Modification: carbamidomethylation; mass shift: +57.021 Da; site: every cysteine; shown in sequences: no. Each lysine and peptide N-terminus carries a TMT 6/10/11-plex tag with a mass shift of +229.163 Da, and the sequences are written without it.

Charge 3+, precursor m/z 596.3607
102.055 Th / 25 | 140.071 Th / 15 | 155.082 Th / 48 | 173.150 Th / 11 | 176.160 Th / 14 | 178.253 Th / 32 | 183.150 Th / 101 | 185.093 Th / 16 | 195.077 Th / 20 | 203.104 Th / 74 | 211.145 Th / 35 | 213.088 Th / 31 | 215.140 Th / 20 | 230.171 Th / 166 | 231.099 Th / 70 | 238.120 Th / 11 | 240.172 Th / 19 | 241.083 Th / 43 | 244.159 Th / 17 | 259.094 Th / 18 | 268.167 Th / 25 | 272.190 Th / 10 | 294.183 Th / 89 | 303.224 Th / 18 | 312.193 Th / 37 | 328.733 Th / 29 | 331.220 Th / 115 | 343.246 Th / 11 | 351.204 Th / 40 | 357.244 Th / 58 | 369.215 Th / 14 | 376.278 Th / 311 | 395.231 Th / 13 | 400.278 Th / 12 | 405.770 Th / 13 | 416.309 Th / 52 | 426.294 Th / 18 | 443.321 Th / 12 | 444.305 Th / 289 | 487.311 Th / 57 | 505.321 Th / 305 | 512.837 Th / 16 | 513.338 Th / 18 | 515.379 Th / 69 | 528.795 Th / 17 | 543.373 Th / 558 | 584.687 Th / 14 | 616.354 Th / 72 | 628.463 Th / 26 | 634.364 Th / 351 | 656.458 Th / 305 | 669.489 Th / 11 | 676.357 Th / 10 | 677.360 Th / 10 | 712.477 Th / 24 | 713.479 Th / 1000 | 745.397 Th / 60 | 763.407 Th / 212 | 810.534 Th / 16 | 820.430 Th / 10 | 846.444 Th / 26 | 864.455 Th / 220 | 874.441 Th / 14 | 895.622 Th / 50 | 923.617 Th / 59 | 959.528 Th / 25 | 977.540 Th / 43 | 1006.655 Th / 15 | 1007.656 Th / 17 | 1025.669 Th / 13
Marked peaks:
  376.278 y1 +K
  505.321 y2 +E
  634.364 y3 +E
  763.407 y4 +E
  864.455 y5 +T
  977.540 y6 +L
  331.220 b1 +T
  444.305 b2 +I
  543.373 b3 +V
  656.458 b4 +L
  713.479 b5 +G
  810.534 b6 +P
  923.617 b7 +L
  487.311 y2-H2O
  244.159 y2-H2O²⁺
  616.354 y3-H2O
  745.397 y4-H2O
  846.444 y5-H2O
  959.528 y6-H2O
  528.795 y7-H2O²⁺
  426.294 b2-H2O
  1006.655 b8-H2O
  303.224 a1
  416.309 a2
  515.379 a3
  628.463 a4
  895.622 a7
  155.082 internal GP
  183.150 internal PL-CO
  203.104 internal TE-CO
  211.145 internal PL
  213.088 internal TE-H2O
  215.140 internal LT
  231.099 internal TE
  241.083 internal EE-H2O
  259.094 internal EE
  268.167 internal LGP
  294.183 internal PLT-H2O
  312.193 internal PLT
  369.215 internal GPLT
  102.055 imm(E)
  230.171 cleaved tag
  1007.656 b8-H2O+i
Sequence: TIVLGPLTEEEK
How sure: very high
Modified residues: only the fixed ones
Theoretical neutral mass: 1786.0494 Da
Error: +6.1 ppm
Explained intensity: 91%
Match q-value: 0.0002
Protein match: Peptidase M24 (Dhaf_4587, B8FWU0)
Position in protein: 410-421
Species: Desulfitobacterium hafniense
Neutral mass: 1786.060 Da

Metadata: The sample originates from Desulfitobacterium hafniense DCB-2. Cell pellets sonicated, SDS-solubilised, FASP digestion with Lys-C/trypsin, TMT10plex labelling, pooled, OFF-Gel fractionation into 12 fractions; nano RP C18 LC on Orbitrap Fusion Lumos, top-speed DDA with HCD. The sample: strain: DCB-2; material: cells; extract: OFF-Gel peptide fraction; fraction: 02. The peptides come from proteins digested with trypsin. Recorded with HCD fragmentation (instrument: Orbitrap Fusion Lumos).